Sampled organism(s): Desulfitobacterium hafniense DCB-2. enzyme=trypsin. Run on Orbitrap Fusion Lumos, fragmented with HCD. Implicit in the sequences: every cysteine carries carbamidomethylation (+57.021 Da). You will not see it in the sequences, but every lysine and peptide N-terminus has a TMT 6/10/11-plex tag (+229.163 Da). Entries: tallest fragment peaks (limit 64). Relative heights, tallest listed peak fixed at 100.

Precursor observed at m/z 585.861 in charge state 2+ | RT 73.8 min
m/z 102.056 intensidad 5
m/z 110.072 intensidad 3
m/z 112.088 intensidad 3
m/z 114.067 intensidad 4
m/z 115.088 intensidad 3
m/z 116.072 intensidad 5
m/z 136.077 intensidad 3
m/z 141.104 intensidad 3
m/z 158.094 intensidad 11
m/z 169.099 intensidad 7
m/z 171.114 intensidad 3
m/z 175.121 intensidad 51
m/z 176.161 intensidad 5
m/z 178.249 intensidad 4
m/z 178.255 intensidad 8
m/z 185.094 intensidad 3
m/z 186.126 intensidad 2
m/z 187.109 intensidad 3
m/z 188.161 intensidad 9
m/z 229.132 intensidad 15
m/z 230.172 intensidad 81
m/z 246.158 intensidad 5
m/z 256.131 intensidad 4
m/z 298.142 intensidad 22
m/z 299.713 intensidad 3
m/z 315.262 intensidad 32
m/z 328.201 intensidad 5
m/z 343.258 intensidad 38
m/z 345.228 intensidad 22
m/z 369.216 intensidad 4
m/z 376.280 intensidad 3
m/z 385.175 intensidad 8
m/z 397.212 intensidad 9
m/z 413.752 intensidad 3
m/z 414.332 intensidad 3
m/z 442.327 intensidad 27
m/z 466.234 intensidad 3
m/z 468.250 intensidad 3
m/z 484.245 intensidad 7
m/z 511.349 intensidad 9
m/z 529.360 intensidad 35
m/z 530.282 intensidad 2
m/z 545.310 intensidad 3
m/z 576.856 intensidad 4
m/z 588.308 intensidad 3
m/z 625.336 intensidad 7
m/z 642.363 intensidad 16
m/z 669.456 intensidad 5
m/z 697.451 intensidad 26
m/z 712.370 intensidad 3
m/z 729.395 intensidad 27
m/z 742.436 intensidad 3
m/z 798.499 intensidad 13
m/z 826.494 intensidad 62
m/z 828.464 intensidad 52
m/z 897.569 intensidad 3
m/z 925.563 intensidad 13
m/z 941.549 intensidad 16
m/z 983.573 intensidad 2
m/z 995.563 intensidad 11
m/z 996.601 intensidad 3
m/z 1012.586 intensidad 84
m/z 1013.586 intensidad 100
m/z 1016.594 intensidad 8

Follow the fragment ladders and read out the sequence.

Neutral mass 1169.707 Da (precursor m/z 585.861, 2+).

The y series goes from the C-terminus, and its starting value is water plus a proton (19.018):
y1 175.121: +156.103 = R
y2 246.158: +71.037 = A
y3 345.228: +99.070 = V
y5 545.310: +200.082 = possibly A + E
y6 642.363: +97.053 = P
y7 729.395: +87.032 = S
y8 828.464: +99.069 = V
Going from the last y ion to the whole peptide (MH+): 342.25 = L/I with the terminal +229.16

The b series goes from the N-terminus, and its starting value is a proton (1.007):
b1 343.258: +342.251 = L/I with the terminal +229.16
b2 442.327: +99.069 = V
b3 529.360: +87.033 = S
b5 697.451: +168.091 = possibly A + P
b6 826.494: +129.043 = E
b7 925.563: +99.069 = V
b8 996.601: +71.038 = A
The gap from the last b ion to the whole peptide (MH+, less water) is 156.10, which corresponds to R

Joining the ladders at b 697.451 and y 545.310: 71.04 = A

The peptide that matches is IVSPAEVAR, with a calculated mass of 1169.697 Da. The masses do not tell L from I, so that choice is not read from the ladders.

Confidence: secure, 99%
Peak labels: whole tag (230.172), b_6 (826.494), y_8 (828.464), y_1 (175.121), b_1 (343.258), b_3 (529.360), a_1 (315.262), b_2 (442.327), y_7 (729.395), b_5 (697.451), y_3 (345.228), PAE internal (298.142), y_6 (642.363), y_2-NH3 (229.132), a_6 (798.499), b_7 (925.563), y_1-NH3 (158.094), b_3-H2O (511.349), PAEV internal (397.212), SPAE internal (385.175), y_6-NH3 (625.336), PA internal (169.099), a_5 (669.456), y_3-NH3 (328.201), y_2 (246.158), imm(E) (102.056), SPA internal (256.131), p-H2O^2+ (576.856), a_2 (414.332), SP internal (185.094), imm(R-NH3) (112.088), PAEVA internal (468.250), b_8 (996.601), y_7-NH3 (712.370), y_5 (545.310), VS internal (187.109), PA-CO internal (141.104), VA internal (171.114), a_7 (897.569)